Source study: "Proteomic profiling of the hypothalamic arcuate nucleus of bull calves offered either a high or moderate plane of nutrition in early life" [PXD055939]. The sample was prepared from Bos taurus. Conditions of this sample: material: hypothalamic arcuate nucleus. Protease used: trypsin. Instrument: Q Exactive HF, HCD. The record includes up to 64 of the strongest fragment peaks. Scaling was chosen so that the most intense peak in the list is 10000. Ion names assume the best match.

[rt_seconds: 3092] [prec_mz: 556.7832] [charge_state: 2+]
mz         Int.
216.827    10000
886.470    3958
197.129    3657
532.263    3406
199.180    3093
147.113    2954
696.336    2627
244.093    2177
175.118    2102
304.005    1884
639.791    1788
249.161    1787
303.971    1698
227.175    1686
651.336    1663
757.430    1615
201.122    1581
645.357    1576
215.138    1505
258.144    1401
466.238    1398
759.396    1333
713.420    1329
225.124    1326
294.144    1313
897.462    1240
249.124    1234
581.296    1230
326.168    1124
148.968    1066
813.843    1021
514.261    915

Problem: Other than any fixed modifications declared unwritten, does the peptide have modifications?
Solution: Yes. Mods: cyclisation to pyroglutamate on the N-terminus.

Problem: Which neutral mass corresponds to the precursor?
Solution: From (m/z − 1.00728) × 2 we get 1111.552 Da.

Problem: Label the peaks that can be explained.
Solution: 147.113 = y1, 197.129 = a2, 225.124 = b2, 258.144 = y2-NH3, 326.168 = a3, 514.261 = y4-H2O, 532.263 = y4, 581.296 = b5, 645.357 = y5, 759.396 = y6

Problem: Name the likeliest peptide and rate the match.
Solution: [Gln->pyro-Glu]-QLENLEQQK (confidence 0.99)